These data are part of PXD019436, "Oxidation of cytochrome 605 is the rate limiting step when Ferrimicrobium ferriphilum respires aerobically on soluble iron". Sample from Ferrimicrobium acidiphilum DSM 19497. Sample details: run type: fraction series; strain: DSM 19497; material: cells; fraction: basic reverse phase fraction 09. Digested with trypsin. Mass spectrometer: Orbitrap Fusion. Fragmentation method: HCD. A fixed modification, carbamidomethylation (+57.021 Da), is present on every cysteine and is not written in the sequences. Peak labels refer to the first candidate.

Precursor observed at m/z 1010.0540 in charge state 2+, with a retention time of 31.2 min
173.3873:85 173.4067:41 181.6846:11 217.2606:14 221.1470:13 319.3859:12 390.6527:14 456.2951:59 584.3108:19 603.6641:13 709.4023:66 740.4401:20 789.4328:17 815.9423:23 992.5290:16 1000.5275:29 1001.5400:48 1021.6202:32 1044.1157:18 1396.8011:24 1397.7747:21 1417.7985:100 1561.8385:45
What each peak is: 456.30 y4 | 740.44 y7 | 1021.62 y10 | 1417.80 y14 | 709.40 y14^2+ | 1561.84 y16 | 584.31 b7-H2O | 1001.54 parent-NH3^2+
Candidate peptides:
1. TTLAAGSPGQNPAINAVPAIR	0.90
Modified residues: none
Formula: C87H147N27O28
Calculated mass: 2018.0909 Da
Error: +1.3 ppm
Protein's organism: Ferrimicrobium acidiphilum
Residues whose order the peaks leave open: T1-A5, G6-S7, P8-N11, P12-I14, N15-V17, P18-R21